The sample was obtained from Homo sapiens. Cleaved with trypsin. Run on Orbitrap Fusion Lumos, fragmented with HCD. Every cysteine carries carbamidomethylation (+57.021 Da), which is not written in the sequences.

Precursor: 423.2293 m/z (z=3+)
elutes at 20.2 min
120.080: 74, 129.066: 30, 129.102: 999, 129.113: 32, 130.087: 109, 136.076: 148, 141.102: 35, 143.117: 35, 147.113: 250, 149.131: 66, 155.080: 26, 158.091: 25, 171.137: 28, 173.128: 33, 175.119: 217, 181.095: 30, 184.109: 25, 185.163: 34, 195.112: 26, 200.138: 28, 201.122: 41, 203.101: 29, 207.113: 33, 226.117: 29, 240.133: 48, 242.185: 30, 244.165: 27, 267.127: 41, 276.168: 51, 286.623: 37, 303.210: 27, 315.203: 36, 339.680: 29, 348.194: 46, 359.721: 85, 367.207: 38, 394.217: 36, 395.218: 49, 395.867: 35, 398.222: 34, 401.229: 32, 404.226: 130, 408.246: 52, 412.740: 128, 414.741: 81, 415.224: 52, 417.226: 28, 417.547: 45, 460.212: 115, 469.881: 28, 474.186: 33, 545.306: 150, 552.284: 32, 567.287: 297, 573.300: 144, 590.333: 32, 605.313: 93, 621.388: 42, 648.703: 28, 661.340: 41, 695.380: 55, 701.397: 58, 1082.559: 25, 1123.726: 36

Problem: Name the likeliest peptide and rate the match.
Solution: RESSLKYQTR (secure)

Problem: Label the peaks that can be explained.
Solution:
- y1 +R, 175.119
- y2 +T, 276.168
- y3 +Q, 404.226
- y4 +Y, 567.287
- y5 +K, 695.380
- y5²⁺, 348.194
- b4, 460.212
- b5 +L, 573.300
- b6 +K, 701.397
- y1-NH3, 158.091
- y5-NH3²⁺, 339.680
- a1, 129.113
- a5, 545.306
- precursor-H2O³⁺, 417.226
- precursor-NH3³⁺, 417.547
- Imm-Y, 136.076

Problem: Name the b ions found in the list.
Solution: b4, b5 and b6.